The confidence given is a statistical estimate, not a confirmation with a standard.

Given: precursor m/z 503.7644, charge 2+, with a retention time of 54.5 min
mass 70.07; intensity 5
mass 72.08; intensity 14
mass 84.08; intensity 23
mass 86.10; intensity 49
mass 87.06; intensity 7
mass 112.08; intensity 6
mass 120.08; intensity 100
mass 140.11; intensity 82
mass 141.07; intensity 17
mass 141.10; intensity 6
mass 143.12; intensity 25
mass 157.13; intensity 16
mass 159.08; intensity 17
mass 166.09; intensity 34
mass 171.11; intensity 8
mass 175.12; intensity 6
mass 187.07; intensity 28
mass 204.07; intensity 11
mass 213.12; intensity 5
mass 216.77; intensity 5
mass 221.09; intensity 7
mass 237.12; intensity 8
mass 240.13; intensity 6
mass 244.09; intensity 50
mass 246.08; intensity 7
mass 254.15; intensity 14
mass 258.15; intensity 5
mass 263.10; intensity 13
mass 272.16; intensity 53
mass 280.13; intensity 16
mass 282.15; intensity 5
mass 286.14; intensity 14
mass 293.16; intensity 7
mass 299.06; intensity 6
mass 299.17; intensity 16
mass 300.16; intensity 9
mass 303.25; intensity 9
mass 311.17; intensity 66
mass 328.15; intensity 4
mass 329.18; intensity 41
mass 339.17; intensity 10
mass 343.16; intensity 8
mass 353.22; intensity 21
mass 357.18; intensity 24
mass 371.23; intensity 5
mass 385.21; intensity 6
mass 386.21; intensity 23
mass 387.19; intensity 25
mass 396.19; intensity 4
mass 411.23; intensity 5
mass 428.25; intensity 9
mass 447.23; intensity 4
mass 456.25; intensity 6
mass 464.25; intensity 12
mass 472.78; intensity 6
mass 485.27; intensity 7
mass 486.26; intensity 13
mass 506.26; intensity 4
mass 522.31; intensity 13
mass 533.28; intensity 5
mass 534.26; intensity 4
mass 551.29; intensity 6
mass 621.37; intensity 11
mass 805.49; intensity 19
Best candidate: ADGIVSK[+56.0262]NF
Match confidence: 90%
Calculated monoisotopic mass: 1005.5131 Da
Bond coverage: 7 of 8
Protein match: Small ribosomal subunit protein eS21 (RPS21, P63220)
Location: 75-83
Precursor neutral mass: 1005.514 Da
Residues the ladder does not order: A1-D2
Assignments: 72.08 V immonium; 86.10 L/I immonium; 87.06 N immonium; 120.08 F immonium; 159.08 a2; 166.09 y1; 187.07 b2; 244.09 b3; 263.10 y2-NH3; 280.13 y2; 286.14 int DGI; 329.18 a4; 339.17 b4-H2O; 353.22 int VSK[+56.0262]-H2O; 357.18 b4; 371.23 int VSK[+56.0262]; 385.21 int DGIV; 386.21 int SK[+56.0262]N; 428.25 a5; 447.23 y3-NH3; 456.25 b5; 464.25 y3; 485.27 int VSK[+56.0262]N; 533.28 y4-H2O; 534.26 y4-NH3; 551.29 y4

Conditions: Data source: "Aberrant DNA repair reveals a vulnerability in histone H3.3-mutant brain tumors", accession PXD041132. Sample from Homo sapiens. Conditions of this sample: strain: U2OS; material: cells (histone gel bands from total extract). The peptides result from digestion with trypsin. Peptides were fragmented with HCD and the spectra were recorded on Q Exactive HF.